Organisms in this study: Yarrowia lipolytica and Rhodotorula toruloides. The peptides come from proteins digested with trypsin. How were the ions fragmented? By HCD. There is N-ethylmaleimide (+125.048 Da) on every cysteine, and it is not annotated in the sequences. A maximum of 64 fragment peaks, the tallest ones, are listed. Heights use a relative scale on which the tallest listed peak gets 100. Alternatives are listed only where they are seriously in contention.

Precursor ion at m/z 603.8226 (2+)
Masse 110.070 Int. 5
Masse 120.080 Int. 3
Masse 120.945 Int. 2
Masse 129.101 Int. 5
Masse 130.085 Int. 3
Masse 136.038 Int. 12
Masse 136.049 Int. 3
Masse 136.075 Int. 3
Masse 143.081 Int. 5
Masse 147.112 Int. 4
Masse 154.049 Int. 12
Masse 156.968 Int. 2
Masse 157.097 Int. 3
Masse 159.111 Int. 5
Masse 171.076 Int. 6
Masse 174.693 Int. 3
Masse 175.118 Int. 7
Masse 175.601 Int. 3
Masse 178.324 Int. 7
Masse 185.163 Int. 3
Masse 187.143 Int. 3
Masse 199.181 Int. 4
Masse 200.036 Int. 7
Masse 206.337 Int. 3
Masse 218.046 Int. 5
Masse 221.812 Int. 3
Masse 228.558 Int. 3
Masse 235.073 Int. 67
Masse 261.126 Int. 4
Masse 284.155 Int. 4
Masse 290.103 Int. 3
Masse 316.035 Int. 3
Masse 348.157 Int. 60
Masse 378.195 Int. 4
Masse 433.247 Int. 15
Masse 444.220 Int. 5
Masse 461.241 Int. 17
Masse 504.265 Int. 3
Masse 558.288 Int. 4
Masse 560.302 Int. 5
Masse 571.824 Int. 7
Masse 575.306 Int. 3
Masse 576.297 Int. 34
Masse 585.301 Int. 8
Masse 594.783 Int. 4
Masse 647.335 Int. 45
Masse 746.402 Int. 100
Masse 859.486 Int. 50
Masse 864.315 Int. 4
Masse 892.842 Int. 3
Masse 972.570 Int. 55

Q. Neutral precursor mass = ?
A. The m/z less the proton mass (1.00728), all multiplied by 2, is 1205.631 Da.

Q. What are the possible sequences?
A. SM(ox)LIVAPTSSGK (secure, 99%)

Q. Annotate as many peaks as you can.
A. 746.402: y8, 235.073: b2, 348.157: b3, 972.570: y10, 859.486: y9, 647.335: y7, 576.297: y6, 461.241: b4, 433.247: a4, 571.824: prec-CH4SO++, 171.076: b2-CH4SO, 129.101: y1-H2O, 558.288: y6-H2O, 378.195: y4, 147.112: y1, 261.126: internal-M(ox)L, 130.085: y1-NH3

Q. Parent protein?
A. DEAD/DEAH box helicase (AAT19DRAFT_8680, A0A2T0AHZ2, Rhodotorula toruloides), residues 1007 to 1018; number of other genes with the same peptide: 3.

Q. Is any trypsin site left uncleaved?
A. The peptide contains none.

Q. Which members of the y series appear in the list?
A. y1, y4, y6, y7, y8, y9 and y10.

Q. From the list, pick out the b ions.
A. b2, b3 and b4.